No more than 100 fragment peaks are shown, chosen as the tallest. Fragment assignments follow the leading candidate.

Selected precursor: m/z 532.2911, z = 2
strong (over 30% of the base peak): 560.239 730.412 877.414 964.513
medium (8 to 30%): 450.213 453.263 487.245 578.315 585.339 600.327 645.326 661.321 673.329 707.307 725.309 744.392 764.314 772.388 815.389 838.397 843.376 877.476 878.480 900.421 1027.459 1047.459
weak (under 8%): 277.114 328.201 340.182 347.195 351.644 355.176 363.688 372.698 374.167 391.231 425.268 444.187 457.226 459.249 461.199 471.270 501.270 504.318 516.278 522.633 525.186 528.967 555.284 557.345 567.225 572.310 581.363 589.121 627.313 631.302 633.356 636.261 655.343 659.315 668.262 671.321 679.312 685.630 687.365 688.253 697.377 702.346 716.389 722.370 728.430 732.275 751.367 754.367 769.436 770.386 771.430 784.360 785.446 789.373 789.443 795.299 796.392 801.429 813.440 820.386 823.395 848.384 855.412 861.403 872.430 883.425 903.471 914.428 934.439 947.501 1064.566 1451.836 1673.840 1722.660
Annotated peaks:
- 391.231: y3
- 504.318: y4
- 633.356: y5
- 730.412: y6
- 877.476: y7
- 964.513: y8
- 947.501: y8-NH3
- 655.343: b6-H2O
- 340.182: int PEI
- 374.167: int FPE
- 453.263: int PEIL
- 461.199: int SFPE
- 487.245: int FPEI
- 581.363: int PEILK
Match: VSFPEILKM (0.99)
Chemical formula: C50H82N10O13S
Monoisotopic mass: 1062.5784 Da
Mass error: -10.1 ppm
Intensity explained: 28%
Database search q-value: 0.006
Observed mass: 1062.568 Da
Order taken from the database: L7-M9

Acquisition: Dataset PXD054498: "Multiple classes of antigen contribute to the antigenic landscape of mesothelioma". The sample derives from Homo sapiens. Experimental condition: material: pleural effusion cells; clinical group: epithelioid malignant pleural mesothelioma; extract: HLA class I peptides (W6/32 immunoprecipitation). Sample preparation did not include digestion with a protease. The spectra were recorded on Bruker Daltonics timsTOF series.